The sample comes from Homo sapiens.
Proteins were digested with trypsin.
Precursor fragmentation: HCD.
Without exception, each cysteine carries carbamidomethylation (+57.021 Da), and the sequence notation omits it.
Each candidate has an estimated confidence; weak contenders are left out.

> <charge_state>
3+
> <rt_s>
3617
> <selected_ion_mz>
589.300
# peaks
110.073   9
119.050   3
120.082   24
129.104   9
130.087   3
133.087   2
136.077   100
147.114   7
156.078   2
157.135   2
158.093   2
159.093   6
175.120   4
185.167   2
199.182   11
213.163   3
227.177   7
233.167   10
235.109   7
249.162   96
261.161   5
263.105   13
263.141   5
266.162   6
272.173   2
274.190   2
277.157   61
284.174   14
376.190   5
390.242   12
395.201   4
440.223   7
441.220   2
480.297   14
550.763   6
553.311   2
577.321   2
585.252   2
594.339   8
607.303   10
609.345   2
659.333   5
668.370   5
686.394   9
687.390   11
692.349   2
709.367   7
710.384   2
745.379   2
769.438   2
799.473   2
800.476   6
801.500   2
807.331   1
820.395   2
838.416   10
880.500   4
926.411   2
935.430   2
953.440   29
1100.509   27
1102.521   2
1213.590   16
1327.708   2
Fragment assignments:
147.114: y1 +K
284.174: y2 +H
480.297: y4 +PV
594.339: y5 +N
709.367: y6 +D
838.416: y7 +E
953.440: y8 +D
1100.509: y9 +F
550.763: y9++
1213.590: y10 +L
607.303: y10++
745.379: y12++ +YL
277.157: b2 +YL
440.223: b3 +Y
553.311: b4 +L
129.104: y1-H2O
130.087: y1-NH3
266.162: y2-H2O
577.321: y5-NH3
692.349: y6-NH3
820.395: y7-H2O
935.430: y8-H2O
249.162: a2
199.182: internal LL-CO
227.177: internal LL
233.167: internal LF-CO
235.109: internal FD-CO
261.161: internal LF
263.105: internal FD
376.190: internal LFD
390.242: internal LYL
110.073: imm H
120.082: imm F
136.077: imm Y
Suggested sequence: YLYLLFDEDNPVHK (prob. 99%)
Modified residues: none; Elemental formula: C84H120N18O24; Theoretical neutral mass: 1764.8723 Da; Protein's organism: Homo sapiens; Precursor neutral mass: 1764.878 Da; Order taken from the database: Y1-L2, P11-V12